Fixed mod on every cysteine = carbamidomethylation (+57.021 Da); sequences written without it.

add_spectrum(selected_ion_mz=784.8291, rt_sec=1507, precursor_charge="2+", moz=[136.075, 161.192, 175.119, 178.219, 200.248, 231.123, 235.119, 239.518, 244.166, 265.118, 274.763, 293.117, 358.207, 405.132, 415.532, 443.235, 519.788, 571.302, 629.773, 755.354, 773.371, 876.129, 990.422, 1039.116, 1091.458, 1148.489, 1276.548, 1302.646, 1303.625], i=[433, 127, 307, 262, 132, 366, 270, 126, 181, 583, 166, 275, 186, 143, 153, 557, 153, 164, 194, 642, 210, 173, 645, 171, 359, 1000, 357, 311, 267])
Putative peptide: YEQGTGCW[Oxidation]QGPNR 0.90
Modifications: oxidation on W8
Formula: C65H93N21O23S
Precursor error: -2.4 ppm
Species: Homo sapiens
Order not shown by the fragments: Y1-E2, G6-C7, G10-N12
Fragment annotation:
ion	m/z
y10	1148.489
y8	990.422
a2	265.118
y4	443.235
imm(Y)	136.075
y9	1091.458
y11	1276.548
y1	175.119
b2	293.117
y6	773.371
y11-H2O^2	629.773
y5	571.302

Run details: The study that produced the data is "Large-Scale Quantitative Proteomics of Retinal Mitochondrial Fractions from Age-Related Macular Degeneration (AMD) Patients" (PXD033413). The sample originates from Homo sapiens. The sample: material: retinal pigment epithelium, organelle-enriched fraction; clinical group: no AMD (Minnesota Grading System stage 1). The proteins underwent trypsin digestion. Mass spectrometer: Orbitrap Fusion Lumos.